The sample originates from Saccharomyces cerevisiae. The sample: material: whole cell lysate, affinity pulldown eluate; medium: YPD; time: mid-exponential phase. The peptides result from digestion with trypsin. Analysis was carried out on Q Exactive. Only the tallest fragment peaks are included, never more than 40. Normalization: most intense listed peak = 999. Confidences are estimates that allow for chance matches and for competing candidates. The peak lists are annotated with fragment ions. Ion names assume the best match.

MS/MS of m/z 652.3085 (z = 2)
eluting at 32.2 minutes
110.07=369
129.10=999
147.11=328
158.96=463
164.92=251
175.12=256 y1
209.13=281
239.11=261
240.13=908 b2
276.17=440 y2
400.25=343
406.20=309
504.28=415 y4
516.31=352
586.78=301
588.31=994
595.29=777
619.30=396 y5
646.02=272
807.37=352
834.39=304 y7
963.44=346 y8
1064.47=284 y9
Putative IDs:
1. [-17.0265]-QKTESQDVETR: 99%
Mods: cyclisation to pyroglutamate on the N-terminus
Mass error: -2.1 ppm
Protein: DNA polymerase epsilon subunit D (DPB4, Q04603)
Species: Saccharomyces cerevisiae
Neutral mass: 1302.602 Da